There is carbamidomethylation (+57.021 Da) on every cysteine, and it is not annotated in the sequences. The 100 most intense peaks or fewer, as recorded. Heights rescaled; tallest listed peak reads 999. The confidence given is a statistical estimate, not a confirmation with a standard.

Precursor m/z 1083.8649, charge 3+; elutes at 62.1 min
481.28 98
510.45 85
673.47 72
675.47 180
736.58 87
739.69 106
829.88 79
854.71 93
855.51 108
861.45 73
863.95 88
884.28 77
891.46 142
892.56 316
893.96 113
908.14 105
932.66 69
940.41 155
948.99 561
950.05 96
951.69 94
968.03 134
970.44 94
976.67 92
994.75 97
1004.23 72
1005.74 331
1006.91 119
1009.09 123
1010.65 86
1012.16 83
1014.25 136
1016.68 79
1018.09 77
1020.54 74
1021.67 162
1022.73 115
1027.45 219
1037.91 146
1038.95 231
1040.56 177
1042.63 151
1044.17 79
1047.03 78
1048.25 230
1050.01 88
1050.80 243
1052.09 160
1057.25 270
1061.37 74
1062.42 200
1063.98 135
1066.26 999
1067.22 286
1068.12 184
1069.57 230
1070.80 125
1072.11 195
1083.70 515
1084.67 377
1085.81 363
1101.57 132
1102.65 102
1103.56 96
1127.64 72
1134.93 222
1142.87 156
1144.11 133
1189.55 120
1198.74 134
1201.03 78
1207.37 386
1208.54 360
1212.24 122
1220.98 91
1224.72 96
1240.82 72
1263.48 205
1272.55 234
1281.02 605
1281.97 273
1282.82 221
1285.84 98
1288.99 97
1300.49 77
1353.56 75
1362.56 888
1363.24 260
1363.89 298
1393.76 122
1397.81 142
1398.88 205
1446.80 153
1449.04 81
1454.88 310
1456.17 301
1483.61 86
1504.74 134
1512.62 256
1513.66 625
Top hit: IIDNAYFEQFLDTSDEWISKMTGIKER
Est. probability: 90%
PTMs: none
Theoretical neutral mass: 3248.5700 Da
Precursor error: +0.9 ppm
From protein: Beta-ketoacyl-[acyl-carrier-protein] synthase III (fabH, P68795)
Organism: Staphylococcus aureus
Measured neutral mass: 3248.573 Da
Residues the ladder does not order: I1-D3, Q9-S14, D15-E16, W17-R27
Interpreted peaks:
- 829.88: b14++
- 951.69: b16++
- 1142.87: y19++
- 1207.37: y20++
- 1281.02: y21++
- 1362.56: y22++
- 1397.81: y23++
- 1454.88: y24++

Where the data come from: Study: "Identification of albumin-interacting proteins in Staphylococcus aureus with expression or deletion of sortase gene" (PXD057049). organism=Staphylococcus aureus. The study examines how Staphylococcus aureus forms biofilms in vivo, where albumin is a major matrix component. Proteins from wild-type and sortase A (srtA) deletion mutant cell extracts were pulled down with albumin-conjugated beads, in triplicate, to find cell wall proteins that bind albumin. Recorded for this sample: genotype: wild type; treatment: albumin bait; extract: albumin pull-down. Enzyme: trypsin. MS/MS on LTQ Orbitrap Elite, fragmentation by CID. Expect fragment mass errors of up to 0.5 m/z.